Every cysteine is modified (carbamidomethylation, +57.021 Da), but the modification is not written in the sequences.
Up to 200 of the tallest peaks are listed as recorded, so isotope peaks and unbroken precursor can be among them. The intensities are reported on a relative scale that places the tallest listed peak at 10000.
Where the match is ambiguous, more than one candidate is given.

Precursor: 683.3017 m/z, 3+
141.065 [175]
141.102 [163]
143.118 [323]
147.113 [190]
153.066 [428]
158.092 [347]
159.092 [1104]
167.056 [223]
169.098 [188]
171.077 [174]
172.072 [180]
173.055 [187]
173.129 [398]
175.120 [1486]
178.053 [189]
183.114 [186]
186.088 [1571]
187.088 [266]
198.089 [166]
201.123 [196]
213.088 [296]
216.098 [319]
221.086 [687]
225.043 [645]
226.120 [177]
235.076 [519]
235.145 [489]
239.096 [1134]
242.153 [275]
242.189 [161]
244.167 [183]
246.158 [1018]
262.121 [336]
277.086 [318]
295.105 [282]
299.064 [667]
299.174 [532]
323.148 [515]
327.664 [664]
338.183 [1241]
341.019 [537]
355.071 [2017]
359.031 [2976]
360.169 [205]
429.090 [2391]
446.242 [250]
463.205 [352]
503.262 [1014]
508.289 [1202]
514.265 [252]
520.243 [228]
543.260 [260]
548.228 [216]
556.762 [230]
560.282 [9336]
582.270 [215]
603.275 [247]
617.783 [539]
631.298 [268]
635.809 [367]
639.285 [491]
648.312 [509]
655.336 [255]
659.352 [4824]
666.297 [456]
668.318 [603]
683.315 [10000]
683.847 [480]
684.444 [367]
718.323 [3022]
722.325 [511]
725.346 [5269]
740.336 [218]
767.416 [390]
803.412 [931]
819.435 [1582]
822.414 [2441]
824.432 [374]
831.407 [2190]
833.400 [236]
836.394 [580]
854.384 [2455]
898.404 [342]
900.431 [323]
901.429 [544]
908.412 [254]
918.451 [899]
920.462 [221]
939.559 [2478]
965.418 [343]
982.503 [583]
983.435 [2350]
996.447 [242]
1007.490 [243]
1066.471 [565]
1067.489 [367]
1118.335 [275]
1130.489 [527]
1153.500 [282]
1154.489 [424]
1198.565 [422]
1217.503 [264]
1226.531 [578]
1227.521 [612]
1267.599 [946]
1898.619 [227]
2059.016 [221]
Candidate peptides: {"IRDEM[Oxidation]GLSM[Oxidation]EEGCGIYR": "99%"}
Formula: C82H134N24O31S3; Calculated monoisotopic mass: 2046.8809 Da; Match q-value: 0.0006; Order taken from the database: I1-E4, M5-G6, G14-I15
Interpreted peaks: 158.092: y1-NH3 | 175.120: y1 | 338.183: y2 | 508.289: y4 | 514.265: b4 | 668.318: y5 | 718.323: b6 | 725.346: y6 | 803.412: a7 | 831.407: b7 | 854.384: y7 | 900.431: b8-H2O | 901.429: b8-NH3 | 918.451: b8 | 965.418: y8-H2O | 983.435: y8 | 1066.471: y9-CH4SO | 1153.500: y10-CH4SO | 1217.503: y10

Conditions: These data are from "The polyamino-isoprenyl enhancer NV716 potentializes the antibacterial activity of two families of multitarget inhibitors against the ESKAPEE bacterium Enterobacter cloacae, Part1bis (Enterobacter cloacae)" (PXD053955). This sample is of Enterobacter cloacae origin. The sample: strain: ATCC 23355; material: cell lysate; extract: streptavidin enrichment of click-labelled proteins. The protease here was trypsin. The spectra were recorded on Q Exactive Plus. Fragment m/z values are singly charged equivalents where a charge could be assigned, and as recorded otherwise.